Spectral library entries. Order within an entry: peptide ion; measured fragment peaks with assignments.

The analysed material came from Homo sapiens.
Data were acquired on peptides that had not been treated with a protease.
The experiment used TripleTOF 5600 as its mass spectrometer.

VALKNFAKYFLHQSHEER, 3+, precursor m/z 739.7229
110.074 41 H immonium
110.086 16
120.082 50 F immonium
120.090 21
120.097 12
129.103 100
136.078 61 Y immonium
136.092 16
195.088 13
242.186 16
254.151 11
262.121 22
274.120 12
283.144 17
333.170 20
425.215 11
451.201 22
451.306 22
518.208 13
570.258 12 y(4)
607.337 11
633.288 11
640.279 11 y(5)-17
657.281 12
657.288 12 y(5)
657.311 21
657.329 16
673.286 13
737.366 13 y(11)(2+)
785.346 33
785.358 21 y(6)
809.421 13
817.435 13
903.430 14 y(14)(2+)
922.400 44
922.422 24 y(7)
922.450 12
1035.488 18 y(8)
1035.506 15
1035.549 14
1139.529 15
1139.576 12
1182.570 15 y(9)
1235.594 19
1345.609 13
1345.623 24 y(10)
1345.645 13
1473.722 13 y(11)
1805.880 27 y(14)
2117.084 21
2216.071 34
2216.125 45
2216.171 66
2216.240 34
2216.280 21
2219.847 12
2297.037 11
2339.070 12
2353.112 20
2461.174 15
2472.158 13
2764.266 25
3283.747 14
3422.097 12
Estimated confidence: secure, 99%